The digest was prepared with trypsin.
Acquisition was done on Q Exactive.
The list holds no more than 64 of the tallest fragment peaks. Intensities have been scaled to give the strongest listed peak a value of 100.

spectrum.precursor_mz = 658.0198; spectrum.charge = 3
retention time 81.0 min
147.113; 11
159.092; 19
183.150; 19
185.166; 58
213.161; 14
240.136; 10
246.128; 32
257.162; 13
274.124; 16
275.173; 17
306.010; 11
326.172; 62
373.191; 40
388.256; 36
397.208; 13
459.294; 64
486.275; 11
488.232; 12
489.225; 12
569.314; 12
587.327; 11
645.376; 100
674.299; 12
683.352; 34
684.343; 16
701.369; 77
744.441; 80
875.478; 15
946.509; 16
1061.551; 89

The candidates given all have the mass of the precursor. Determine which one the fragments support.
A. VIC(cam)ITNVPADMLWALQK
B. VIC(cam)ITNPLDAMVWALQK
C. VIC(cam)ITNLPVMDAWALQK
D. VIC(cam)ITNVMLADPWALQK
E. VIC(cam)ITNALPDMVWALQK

VIC(cam)ITNPLDAMVWALQK, candidate B.

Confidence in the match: 0.99
Annotation:
- y5, 645.38
- y9, 1061.55
- y6, 744.44
- b6, 701.37
- y4, 459.29
- int(PLD), 326.17
- a2, 185.17
- b3, 373.19
- y3, 388.26
- b6-H2O, 683.35
- int(IC(cam)-CO), 246.13
- immonium W, 159.09
- y2, 275.17
- int(IC(cam)), 274.12
- b6-NH3, 684.34
- y8, 946.51
- y7, 875.48
- b2, 213.16
- y2-H2O, 257.16
- int(PLDA), 397.21
- int(AMVW), 488.23
- b5-H2O, 569.31
- b4, 486.28
- b5, 587.33
- y1, 147.11